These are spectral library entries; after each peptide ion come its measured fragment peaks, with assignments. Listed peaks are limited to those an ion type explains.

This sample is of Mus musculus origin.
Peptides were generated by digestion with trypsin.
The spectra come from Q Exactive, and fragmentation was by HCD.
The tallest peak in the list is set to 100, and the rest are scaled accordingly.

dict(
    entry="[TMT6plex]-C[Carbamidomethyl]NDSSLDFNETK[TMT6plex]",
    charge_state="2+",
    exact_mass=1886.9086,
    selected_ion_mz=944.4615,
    mz=[230.170, 619.270, 376.276, 477.323, 1021.445, 867.476, 390.200, 362.206, 793.335, 504.244, 606.366, 936.451, 720.408, 1269.651, 706.302, 906.417, 982.505, 935.953, 476.249, 765.339, 588.356, 878.422, 120.081, 1282.561],
    RelativeIntensity=[100, 67, 55, 35, 27, 26, 19, 18, 11, 10, 10, 9, 9, 9, 7, 7, 6, 5, 5, 5, 4, 4, 4, 3],
    ion=["whole tag", "b3", "y1", "y2", "b7", "y5", "b1", "a1", "b5", "b2", "y3", "parent-17^2+ isotope", "y4", "y9", "b4", "b6", "y6", "parent-17^2+", "a2", "a5", "y3-18", "a6", "immonium F", "b9"]
)
Chance of being right: 0.99

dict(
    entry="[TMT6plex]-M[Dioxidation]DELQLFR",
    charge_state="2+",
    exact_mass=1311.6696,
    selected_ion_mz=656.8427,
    mz=[175.119, 637.271, 878.413, 120.081, 508.228, 230.171, 750.355, 805.458, 158.093, 305.161, 676.415, 393.201, 101.072, 991.497, 850.419, 609.276, 112.087, 322.188, 242.150, 722.360, 920.485, 418.246, 435.272, 245.077],
    RelativeIntensity=[100, 99, 83, 65, 63, 53, 51, 41, 33, 27, 25, 22, 17, 16, 16, 16, 13, 12, 12, 12, 11, 9, 8, 8],
    ion=["y1", "b3", "b5", "immonium F", "b2", "whole tag", "b4", "y6", "y1-17", "y2-17", "y5", "b1", "immonium Q", "b6", "a5", "a3", "immonium R-17", "y2", "int(LQ)", "a4", "y7", "y3-17", "y3", "int(DE)"]
)
Chance of being right: 0.90